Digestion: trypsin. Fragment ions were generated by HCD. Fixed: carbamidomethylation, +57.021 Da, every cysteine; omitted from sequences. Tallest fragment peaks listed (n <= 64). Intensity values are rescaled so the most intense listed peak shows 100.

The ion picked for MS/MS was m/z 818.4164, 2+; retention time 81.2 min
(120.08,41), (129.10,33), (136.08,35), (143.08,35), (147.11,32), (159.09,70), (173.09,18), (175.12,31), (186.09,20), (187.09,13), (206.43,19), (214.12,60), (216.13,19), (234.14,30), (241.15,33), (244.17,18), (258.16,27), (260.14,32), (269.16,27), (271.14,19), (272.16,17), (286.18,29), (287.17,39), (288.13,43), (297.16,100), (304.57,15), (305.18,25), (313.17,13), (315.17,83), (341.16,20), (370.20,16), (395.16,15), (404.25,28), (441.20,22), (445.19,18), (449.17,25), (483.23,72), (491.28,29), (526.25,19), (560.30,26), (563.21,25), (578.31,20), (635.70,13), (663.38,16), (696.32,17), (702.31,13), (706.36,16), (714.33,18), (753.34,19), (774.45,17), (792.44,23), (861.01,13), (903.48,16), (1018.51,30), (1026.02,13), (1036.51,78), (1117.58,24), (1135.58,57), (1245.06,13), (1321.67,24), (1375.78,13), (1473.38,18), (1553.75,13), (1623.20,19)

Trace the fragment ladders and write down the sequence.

Precursor at m/z 818.4164 and 2+, hence neutral mass 1634.818 Da.

y series, reading in from the C-terminus, initial value water plus a proton (19.018):
y1 147.11: +128.09 = K
y2 234.14: +87.03 = S
y3 305.18: +71.04 = A
y4 404.25: +99.07 = V
y5 491.28: +87.03 = S
y6 578.31: +87.03 = S
y8 792.44: +214.13 = tentatively L/I + T, order unknown
y10 1036.51: +244.07 = tentatively D + E, or M(+15.99) + P, order unknown
y11 1135.58: +99.07 = V
y12 1321.67: +186.09 = W
From the last y ion up to MH+: 314.16 = tentatively K + W, or Q + W, order unknown

b series read N-terminus first; origin at a proton (1.007):
b? 143.08: +142.07 = possibly A + A
b? 214.12: +71.04 = A
b? 315.17: +101.05 = T

Partial sequence: (142.07 Da)ATWV(244.07 Da)(214.13 Da)SSVASK.

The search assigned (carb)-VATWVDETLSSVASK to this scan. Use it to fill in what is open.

142.07 Da is (carb)-V, whose residues add up to 142.074.
244.07 Da is DE, whose residues add up to 244.070.
214.13 Da is TL, whose residues add up to 214.132.
Peptide mass: 1634.815 Da (calculated).

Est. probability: 0.99
Ions assigned:
- 129.10: y1-18
- 143.08: b1
- 147.11: y1
- 159.09: Imm-W
- 173.09: AT internal
- 214.12: b2
- 216.13: y2-18
- 234.14: y2
- 260.14: TW-28 internal
- 287.17: a3
- 288.13: TW internal
- 297.16: b3-18
- 305.18: y3
- 315.17: b3
- 404.25: y4
- 445.19: VDET internal
- 483.23: b4-18
- 491.28: y5
- 560.30: y6-18
- 578.31: y6
- 792.44: y8
- 903.48: y9-18
- 1018.51: y10-18
- 1036.51: y10
- 1117.58: y11-18
- 1135.58: y11
- 1321.67: y12